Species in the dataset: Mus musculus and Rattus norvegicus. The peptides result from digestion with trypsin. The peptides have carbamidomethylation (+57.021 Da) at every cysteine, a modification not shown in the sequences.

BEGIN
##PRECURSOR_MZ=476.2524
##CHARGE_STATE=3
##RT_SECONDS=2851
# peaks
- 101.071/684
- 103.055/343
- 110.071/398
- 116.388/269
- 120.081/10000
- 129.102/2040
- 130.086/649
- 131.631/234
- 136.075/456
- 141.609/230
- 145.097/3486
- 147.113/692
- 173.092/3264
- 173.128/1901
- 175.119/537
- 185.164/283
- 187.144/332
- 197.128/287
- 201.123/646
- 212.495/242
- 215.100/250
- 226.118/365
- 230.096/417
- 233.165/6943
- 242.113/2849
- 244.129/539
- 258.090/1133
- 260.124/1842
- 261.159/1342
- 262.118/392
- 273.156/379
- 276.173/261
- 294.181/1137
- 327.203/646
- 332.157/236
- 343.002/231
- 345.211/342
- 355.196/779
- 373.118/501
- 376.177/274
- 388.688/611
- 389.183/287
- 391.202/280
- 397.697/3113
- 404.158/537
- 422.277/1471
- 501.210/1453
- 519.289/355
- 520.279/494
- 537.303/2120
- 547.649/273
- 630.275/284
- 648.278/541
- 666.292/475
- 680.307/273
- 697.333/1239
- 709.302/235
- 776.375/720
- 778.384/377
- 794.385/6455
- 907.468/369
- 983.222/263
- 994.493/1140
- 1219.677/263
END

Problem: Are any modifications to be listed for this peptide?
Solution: Reportable modification: yes; deamidation on N9.

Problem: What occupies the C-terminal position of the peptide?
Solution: K, that is, lysine.

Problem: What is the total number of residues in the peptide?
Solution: Residues: 12.

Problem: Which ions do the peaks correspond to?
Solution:
- imm. F, 120.081
- y1-H2O, 129.102
- y1-NH3, 130.086
- int TA-CO, 145.097
- y1, 147.113
- int TA, 173.092
- int SL-CO, 173.128
- int SL, 201.123
- int PC-CO, 230.096
- a2, 233.165
- int TAS-H2O, 242.113
- int N(deam)K, 244.129
- int PC, 258.090
- int TAS, 260.124
- b2, 261.159
- y2-H2O, 276.173
- y2, 294.181
- int PCN(deam), 373.118
- y6-NH3²⁺, 389.183
- y6²⁺, 397.697
- int CN(deam)K, 404.158
- y3, 422.277
- int PCN(deam)K, 501.210
- y4-H2O, 519.289
- b5, 520.279
- y4, 537.303
- int PCN(deam)KF, 648.278
- y5-NH3, 680.307
- y5, 697.333
- y6, 794.385
- y7, 907.468
- y8, 994.493

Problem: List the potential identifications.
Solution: FITASLPCN(deam)KFK (98%)

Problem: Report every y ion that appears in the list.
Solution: y1, y2, y3, y4, y5, y6, y7 and y8.